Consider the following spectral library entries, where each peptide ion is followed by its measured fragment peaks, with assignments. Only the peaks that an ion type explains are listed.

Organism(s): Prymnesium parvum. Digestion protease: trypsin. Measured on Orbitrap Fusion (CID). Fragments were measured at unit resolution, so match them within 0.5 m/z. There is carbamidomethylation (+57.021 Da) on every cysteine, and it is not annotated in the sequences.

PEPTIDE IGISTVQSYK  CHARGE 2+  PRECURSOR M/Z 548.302
{171.1, 59} [b2] / {284.2, 171} [b3] / {310.2, 42} [y2] / {353.2, 61} [b4-H2O] / {371.3, 62} [b4]
{397.2, 201} [y3] / {454.3, 64} [b5-H2O] / {463.3, 213} [y8²⁺] / {472.3, 54} [b5] / {508.3, 29} [y4-NH3]
{525.3, 203} [y4] / {539.3, 304} [precursor-H2O²⁺] / {571.3, 44} [b6] / {624.4, 177} [y5] / {699.4, 97} [b7]
{725.4, 315} [y6] / {794.4, 27} [y7-H2O] / {812.4, 999} [y7] / {813.3, 35} [y7 isotope] / {925.5, 188} [y8]
{949.6, 29} [b9] / {982.6, 285} [y9]
Confidence: very strong, 99%

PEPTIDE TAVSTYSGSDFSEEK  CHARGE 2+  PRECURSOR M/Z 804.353
{492.3, 214} [y4] / {605.3, 213} [b6-H2O] / {623.2, 140} [b6] / {639.2, 87} [y5] / {669.0, 65} [y12²⁺]
{710.4, 133} [b7] / {718.3, 168} [y13²⁺] / {754.3, 103} [y6] / {795.3, 265} [precursor-H2O²⁺] / {841.4, 114} [y7]
{898.5, 626} [y8] / {899.5, 232} [y8 isotope] / {969.4, 91} [b10] / {985.4, 999} [y9] / {986.4, 356} [y9 isotope]
{1130.6, 64} [y10-H2O] / {1148.4, 444} [y10] / {1149.5, 244} [y10 isotope] / {1249.4, 240} [y11] / {1250.4, 126} [y11 isotope]
{1336.6, 621} [y12] / {1337.6, 265} [y12 isotope]
Confidence: very strong, 99%

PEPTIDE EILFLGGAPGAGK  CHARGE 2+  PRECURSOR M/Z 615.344
{243.1, 144} [b2] / {338.1, 129} [b3-H2O] / {356.1, 123} [b3] / {411.2, 382} [y5-H2O] / {429.3, 999} [y5]
{430.2, 253} [y5 isotope] / {485.3, 429} [b4-H2O] / {500.3, 205} [y6] / {503.3, 384} [b4] / {557.2, 272} [y7]
{558.2, 112} [y7 isotope] / {588.3, 107} [a5] / {673.3, 179} [b6] / {727.5, 606} [y9] / {728.6, 113} [y9 isotope]
{801.5, 272} [b8] / {874.6, 279} [y10] / {987.7, 144} [y11]
Confidence: very strong, 99%

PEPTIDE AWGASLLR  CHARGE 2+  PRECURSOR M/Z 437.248
{157.1, 26} [y1-H2O] / {175.2, 23} [y1] / {230.2, 170} [a2] / {258.1, 782} [b2] / {288.2, 32} [y2]
{315.2, 51} [b3] / {386.2, 99} [b4] / {401.3, 38} [y3] / {428.6, 98} [precursor-H2O²⁺] / {455.3, 47} [b5-H2O]
{473.1, 25} [b5] / {488.5, 92} [y4] / {559.3, 53} [y5] / {616.4, 999} [y6] / {617.4, 376} [y6 isotope]
{699.5, 16} [b7]
Confidence: very strong, 99%

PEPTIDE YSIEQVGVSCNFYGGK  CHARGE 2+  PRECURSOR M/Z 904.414
{261.2, 22} [y3] / {346.2, 25} [b3-H2O] / {424.3, 66} [y4] / {493.3, 40} [b4] / {571.4, 39} [y5]
{603.3, 33} [b5-H2O] / {621.3, 54} [b5] / {685.3, 95} [y6] / {692.4, 25} [a6] / {702.4, 76} [b6-H2O]
{720.4, 171} [b6] / {759.4, 21} [b7-H2O] / {777.5, 47} [b7] / {779.4, 41} [y14²⁺] / {845.5, 148} [y7]
{848.4, 24} [a8] / {858.5, 100} [b8-H2O] / {876.5, 217} [b8] / {895.4, 61} [precursor-H2O²⁺] / {932.4, 746} [y8]
{933.2, 38} [y8 isotope] / {963.5, 29} [b9] / {1031.5, 134} [y9] / {1088.5, 999} [y10] / {1089.6, 26} [y10 isotope]
{1187.6, 270} [y11] / {1298.7, 30} [y12-NH3] / {1315.6, 141} [y12] / {1384.6, 59} [b12] / {1444.7, 63} [y13]
{1547.8, 71} [b13]
Confidence: very strong, 99%